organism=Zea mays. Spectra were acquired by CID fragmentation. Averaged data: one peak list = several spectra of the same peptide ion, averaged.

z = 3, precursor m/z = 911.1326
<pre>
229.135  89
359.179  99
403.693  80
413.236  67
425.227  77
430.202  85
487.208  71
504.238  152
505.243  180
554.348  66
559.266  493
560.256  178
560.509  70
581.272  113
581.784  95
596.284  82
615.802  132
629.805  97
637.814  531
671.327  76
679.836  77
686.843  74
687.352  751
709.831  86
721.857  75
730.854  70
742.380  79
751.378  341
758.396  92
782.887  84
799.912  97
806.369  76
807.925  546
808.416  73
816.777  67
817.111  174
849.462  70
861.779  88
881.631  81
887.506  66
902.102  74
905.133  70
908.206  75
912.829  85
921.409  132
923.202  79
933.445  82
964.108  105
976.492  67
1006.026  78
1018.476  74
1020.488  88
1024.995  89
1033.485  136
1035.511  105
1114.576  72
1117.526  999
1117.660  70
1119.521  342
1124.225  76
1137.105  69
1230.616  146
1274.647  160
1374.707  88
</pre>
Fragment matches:
y7 806.37
y7 2+ 403.69
y8 921.41
y9 1020.49
y10 1117.53
y10 2+ 559.27
y11 1230.62
y11 2+ 615.80
y12 2+ 679.84
y20 2+ 1114.58
b4 504.24
b8 933.45
b11 1274.65
y12-NH3 2+ 671.33
b4-NH3 487.21
precursor-H2O 3+ 905.13
internal PFGQ 430.20
Match: QVFEPFGQVELVQLPVDPMTGLC(cam)K, 0.90
PTMs: carbamidomethylation on C23; Molecular formula: C124H195N29O36S2; Intensity explained: 32%; Cleavages seen: 9 of 23; Stretches of unproven order: Q1-E4, P5-Q8, V9-L11, P18-K24